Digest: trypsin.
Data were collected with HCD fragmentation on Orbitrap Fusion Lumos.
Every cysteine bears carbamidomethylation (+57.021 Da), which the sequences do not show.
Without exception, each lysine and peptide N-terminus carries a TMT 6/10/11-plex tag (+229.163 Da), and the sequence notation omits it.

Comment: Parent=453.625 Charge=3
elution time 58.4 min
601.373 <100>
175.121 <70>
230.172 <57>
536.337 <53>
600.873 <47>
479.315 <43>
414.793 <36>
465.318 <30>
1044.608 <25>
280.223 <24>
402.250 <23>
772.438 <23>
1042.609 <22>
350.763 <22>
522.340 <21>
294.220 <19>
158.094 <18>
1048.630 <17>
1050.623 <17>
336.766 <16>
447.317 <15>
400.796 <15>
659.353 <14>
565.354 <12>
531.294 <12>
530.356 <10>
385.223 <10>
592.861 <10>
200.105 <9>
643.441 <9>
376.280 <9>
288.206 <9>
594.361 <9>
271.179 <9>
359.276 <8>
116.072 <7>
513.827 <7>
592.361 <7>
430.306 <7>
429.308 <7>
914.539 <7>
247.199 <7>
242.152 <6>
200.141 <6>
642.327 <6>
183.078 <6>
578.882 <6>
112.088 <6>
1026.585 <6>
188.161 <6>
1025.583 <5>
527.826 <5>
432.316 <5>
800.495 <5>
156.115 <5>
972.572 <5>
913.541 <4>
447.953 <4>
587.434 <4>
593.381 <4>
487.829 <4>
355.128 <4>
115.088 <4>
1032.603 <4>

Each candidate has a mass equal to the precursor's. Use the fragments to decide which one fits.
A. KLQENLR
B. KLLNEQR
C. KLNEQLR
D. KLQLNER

A

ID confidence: confident
Peak annotations: 112.088 R-NH3 immonium | 158.094 y1-NH3 | 175.121 y1 | 230.172 cleaved tag | 271.179 y2-NH3 | 288.206 y2 | 294.220 b1(2+) | 350.763 b2(2+) | 385.223 y3-NH3 | 402.250 y3 | 414.793 b3(2+) | 447.953 precursor-NH3(3+) | 479.315 b4(2+) | 527.826 b5-NH3(2+) | 531.294 y4 | 536.337 b5(2+) | 587.434 b1 | 642.327 y5-NH3 | 659.353 y5 | 772.438 y6